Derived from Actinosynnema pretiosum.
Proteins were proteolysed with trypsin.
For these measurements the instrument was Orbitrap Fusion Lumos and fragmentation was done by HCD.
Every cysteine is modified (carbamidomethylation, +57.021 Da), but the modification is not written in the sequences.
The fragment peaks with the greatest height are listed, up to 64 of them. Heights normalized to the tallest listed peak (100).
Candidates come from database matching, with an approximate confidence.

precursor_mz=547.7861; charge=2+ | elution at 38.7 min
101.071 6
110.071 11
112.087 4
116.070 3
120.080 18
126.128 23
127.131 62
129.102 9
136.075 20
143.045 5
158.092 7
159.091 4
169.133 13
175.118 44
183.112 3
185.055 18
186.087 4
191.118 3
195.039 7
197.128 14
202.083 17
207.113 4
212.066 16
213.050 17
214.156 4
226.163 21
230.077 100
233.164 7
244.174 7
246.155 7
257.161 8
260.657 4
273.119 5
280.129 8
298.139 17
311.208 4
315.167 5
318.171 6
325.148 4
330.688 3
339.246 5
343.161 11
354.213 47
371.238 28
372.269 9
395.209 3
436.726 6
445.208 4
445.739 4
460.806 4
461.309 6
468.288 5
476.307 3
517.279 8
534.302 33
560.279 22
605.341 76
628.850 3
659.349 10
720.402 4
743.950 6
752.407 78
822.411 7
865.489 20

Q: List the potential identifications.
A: DNLFAYPVR (prob. 99%)

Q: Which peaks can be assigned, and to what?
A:
112.087,R-NH3 immonium
120.080,F immonium
136.075,Y immonium
158.092,y1-NH3
169.133,int PV-CO
175.118,y1
197.128,int PV
202.083,a2
212.066,b2-H2O
213.050,b2-NH3
230.077,b2
257.161,y2-NH3
315.167,a3
325.148,b3-H2O
343.161,b3
354.213,y3-NH3
371.238,y3
517.279,y4-NH3
534.302,y4
605.341,y5
752.407,y6
865.489,y7

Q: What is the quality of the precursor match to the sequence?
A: The calculated m/z is 547.7851, so the error is +1.8 ppm.